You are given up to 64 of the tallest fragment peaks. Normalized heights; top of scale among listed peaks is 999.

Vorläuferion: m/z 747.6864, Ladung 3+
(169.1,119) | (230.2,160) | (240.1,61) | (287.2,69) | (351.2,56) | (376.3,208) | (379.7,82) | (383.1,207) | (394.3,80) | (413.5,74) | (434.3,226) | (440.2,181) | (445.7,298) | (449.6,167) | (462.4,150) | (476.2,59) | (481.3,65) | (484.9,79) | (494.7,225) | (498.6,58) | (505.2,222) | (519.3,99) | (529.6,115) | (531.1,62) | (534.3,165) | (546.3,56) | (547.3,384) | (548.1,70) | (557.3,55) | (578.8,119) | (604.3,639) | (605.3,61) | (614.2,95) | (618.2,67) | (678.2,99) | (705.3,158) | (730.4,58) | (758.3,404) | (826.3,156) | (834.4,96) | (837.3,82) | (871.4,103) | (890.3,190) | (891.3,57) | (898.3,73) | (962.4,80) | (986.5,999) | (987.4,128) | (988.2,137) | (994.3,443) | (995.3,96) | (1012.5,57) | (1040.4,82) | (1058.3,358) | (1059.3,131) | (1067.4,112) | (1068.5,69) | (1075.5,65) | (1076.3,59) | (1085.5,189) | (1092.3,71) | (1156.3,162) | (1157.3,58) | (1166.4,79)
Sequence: [+229.1629]-GFIGPGIDVPAPDM[+15.9949]S[+79.9663]TGER [70%]; [+229.1629]-GFIGPGIDVPAPDM[+15.9949]ST[+79.9663]GER [30%]
Taxon: Homo sapiens
Peak annotations for the first candidate:
b1 287.2
b5^2 351.2
b2 434.3
y8-H3PO4^2 445.7
y9-H3PO4^2 481.3
y8^2 494.7
a3 519.3
y10-H3PO4^2 529.6
y5-H3PO4 531.1
b9-H2O^2 534.3
b3 547.3
b3 iso1 548.1
y10^2 578.8
b4 604.3
b4 iso1 605.3
y6-H3PO4 678.2
a6 730.4
b6 758.3
b7 871.4
y8-H3PO4 or b15^2 890.3
b8 986.5
b8 iso1 987.4
y8 988.2
b9 1085.5
y10 1156.3
y10 iso1 1157.3

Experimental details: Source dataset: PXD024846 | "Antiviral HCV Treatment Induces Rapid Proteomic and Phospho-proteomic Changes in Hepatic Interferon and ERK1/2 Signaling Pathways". organism=Homo sapiens. Experimental condition: material: liver biopsy; clinical group: chronic hepatitis C virus infection; treatment: before and after direct-acting antiviral therapy mixed in TMT plex. Mass spectrometer: Orbitrap Fusion. Fragment m/z values are accurate only to about 0.5.